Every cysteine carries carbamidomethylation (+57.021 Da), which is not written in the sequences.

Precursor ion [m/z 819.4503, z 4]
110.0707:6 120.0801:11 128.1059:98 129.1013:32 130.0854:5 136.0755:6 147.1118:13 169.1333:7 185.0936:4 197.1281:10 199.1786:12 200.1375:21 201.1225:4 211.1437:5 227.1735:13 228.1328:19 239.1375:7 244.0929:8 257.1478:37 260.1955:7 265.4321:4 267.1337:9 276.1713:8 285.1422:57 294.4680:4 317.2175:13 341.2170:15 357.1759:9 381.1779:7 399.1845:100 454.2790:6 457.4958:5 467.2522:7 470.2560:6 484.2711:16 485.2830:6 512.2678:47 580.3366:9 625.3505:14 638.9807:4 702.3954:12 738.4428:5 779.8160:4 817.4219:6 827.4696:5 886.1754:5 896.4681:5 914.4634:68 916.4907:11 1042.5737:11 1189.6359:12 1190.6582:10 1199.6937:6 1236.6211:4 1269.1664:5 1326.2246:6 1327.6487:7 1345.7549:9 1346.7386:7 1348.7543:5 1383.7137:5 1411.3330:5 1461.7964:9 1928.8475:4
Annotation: 147.1118 = y1 +K; 260.1955 = y2 +L; 317.2175 = y3 +G; 454.2790 = y4 +H; 201.1225 = y5+++ +F; 702.3954 = y6 +T; 817.4219 = y7 +D; 914.4634 = y8 +P; 1042.5737 = y9 +K; 1189.6359 = y10 +F; 1269.1664 = y22++; 285.1422 = b2 +[+42.0106]-LE; 399.1845 = b3 +N; 512.2678 = b4 +L; 625.3505 = b5 +L; 738.4428 = b6 +L; 129.1013 = y1-H2O; 130.0854 = y1-NH3; 896.4681 = y8-H2O; 267.1337 = b2-H2O; 381.1779 = b3-H2O; 1190.6582 = b10-NH3; 128.1059 = a1; 257.1478 = a2; 199.1786 = int LL-CO; 200.1375 = int NL-CO; 227.1735 = int LL; 228.1328 = int NL; 244.0929 = int EN; 276.1713 = int FK; 341.2170 = int NLL; 357.1759 = int ENL; 110.0707 = H immonium; 120.0801 = F immonium
Sequence: [+42.0106]-LENLLLLDLQHNRLSDGVFKPDTFHGLK
Probability: 99%
Other candidates: none
Modified residues: acetylation on the N-terminus; Theoretical neutral mass: 3273.7510 Da; Error: +6.4 ppm; Cleavages seen: 15 of 27; Protein match: Prolargin (PRELP, P51888); Order not fixed by the main ion series: L1-E2, L7-V18

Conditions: Species sampled: Homo sapiens. enzyme=trypsin. The fragments were produced by HCD.